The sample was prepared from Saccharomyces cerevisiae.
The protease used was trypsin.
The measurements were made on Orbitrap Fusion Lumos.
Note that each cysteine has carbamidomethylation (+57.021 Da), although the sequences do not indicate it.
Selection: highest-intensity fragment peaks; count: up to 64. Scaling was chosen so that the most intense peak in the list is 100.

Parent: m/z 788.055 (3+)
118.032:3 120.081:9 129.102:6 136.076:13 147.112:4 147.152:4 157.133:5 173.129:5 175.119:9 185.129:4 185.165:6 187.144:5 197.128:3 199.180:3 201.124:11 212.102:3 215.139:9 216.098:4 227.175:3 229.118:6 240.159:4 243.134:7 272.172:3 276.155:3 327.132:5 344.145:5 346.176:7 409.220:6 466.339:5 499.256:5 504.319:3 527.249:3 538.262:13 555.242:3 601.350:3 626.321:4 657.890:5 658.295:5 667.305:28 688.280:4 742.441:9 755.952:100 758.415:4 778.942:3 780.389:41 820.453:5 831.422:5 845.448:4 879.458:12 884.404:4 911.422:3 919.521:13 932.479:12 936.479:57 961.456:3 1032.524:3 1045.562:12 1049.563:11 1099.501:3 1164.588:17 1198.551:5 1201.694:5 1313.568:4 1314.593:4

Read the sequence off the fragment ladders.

The precursor at m/z 788.055 with charge 3+ has a neutral mass of 2361.143 Da.

y-ion series, C-terminus onward, starting at 19.018 (water plus a proton):
y1 175.119: +156.101 = R
y3 409.220: +234.101 = perhaps A + Y, or F + S, or H + P (order unknown)
y4 538.262: +129.042 = E
y5 667.305: +129.043 = E
y6 780.389: +113.084 = L/I
y7 879.458: +99.069 = V
y8 936.479: +57.021 = G
y9 1049.563: +113.084 = L/I
y10 1164.588: +115.025 = D
How far from the last y ion to MH+? 1197.56 = a stretch that the mass alone does not identify

b series, N-terminal end first, starting from the mass of a proton (1.007):
b2 201.124: +200.117 = perhaps L/I + S, or T + V (order unknown)
b4 527.249: +326.125 = perhaps Y + Y
b5 626.321: +99.072 = V
b7 884.404: +258.083 = perhaps E + E
b9 1099.501: +215.097 = perhaps N + T, or Q + S (order unknown)

Joining the ladders at b 1099.501 and y 1164.588: 99.07 = V

So far the sequence reads <200.117><326.125>V<258.083><215.097>VDLGVLEE<234.101>R, with masses in place of the unread parts. Mass does not tell L from I, so L stands for either.

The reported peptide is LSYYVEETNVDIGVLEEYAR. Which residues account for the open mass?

LS accounts for the 200.117 gap (calc. 200.116).
YY accounts for the 326.125 gap (calc. 326.127).
EE accounts for the 258.083 gap (calc. 258.085).
TN accounts for the 215.097 gap (calc. 215.091).
YA accounts for the 234.101 gap (calc. 234.100).
Its calculated mass is 2361.138 Da, and the precursor gives 2361.143.

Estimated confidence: 0.99
Ion assignments:
| m/z | ion |
|---|---|
| 136.076 | Imm-Y |
| 173.129 | a2 |
| 175.119 | y1 |
| 201.124 | b2 |
| 215.139 | LE-CO internal |
| 216.098 | TN internal |
| 229.118 | VE internal |
| 243.134 | LE internal |
| 327.132 | YY internal |
| 346.176 | b3-H2O |
| 409.220 | y3 |
| 499.256 | a4 |
| 527.249 | b4 |
| 538.262 | y4 |
| 555.242 | YYVE internal |
| 626.321 | b5 |
| 667.305 | y5 |
| 780.389 | y6 |
| 879.458 | y7 |
| 884.404 | b7 |
| 936.479 | y8 |
| 1049.563 | y9 |
| 1099.501 | b9 |
| 1164.588 | y10 |